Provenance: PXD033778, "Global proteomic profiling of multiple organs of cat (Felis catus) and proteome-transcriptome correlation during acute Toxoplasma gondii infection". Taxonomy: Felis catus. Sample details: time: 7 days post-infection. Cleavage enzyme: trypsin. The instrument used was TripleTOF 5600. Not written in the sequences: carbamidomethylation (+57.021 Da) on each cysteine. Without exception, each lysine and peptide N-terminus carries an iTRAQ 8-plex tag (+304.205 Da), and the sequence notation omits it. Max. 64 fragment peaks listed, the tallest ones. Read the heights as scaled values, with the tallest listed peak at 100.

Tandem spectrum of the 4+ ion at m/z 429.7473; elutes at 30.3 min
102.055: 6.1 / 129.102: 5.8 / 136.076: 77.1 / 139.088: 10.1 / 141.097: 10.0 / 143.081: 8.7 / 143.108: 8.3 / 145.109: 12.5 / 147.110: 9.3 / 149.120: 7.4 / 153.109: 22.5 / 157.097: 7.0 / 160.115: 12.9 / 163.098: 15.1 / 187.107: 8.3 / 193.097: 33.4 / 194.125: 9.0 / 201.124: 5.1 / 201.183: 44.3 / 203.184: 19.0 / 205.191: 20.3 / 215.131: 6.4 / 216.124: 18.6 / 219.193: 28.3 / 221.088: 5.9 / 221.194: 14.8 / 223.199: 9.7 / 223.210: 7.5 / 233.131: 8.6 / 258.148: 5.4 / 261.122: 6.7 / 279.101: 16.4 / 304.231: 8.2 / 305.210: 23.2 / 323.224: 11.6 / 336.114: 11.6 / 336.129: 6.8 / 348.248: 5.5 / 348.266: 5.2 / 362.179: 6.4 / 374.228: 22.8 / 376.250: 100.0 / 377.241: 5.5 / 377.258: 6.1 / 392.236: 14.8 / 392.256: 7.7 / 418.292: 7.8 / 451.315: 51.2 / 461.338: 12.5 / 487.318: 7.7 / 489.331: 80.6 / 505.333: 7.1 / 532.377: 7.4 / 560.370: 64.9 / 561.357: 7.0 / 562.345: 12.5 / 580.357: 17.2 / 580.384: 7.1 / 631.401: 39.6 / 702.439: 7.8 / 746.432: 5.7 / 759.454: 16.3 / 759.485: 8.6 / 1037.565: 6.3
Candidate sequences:
- ALAAAGYDVEK 99%
Modifications: only the fixed ones
Calculated monoisotopic mass: 1714.9715 Da
Precursor mass error: -6.6 ppm
Bond coverage: 9 of 10
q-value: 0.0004
Precursor neutral mass: 1714.960 Da
Order taken from the database: Y7-D8
Identified fragments:
imm E: 102.055
imm Y: 136.076
int AA: 143.081
int GY-28: 193.097
int GY: 221.088
whole tag: 305.210
a(1): 348.248
b(1): 376.250
y(1): 451.315
a(2): 461.338
b(2): 489.331
a(3): 532.377
b(3): 560.370
y(2)-18: 562.345
y(2): 580.357
b(4): 631.401
b(5): 702.439
b(6): 759.454
b(8): 1037.565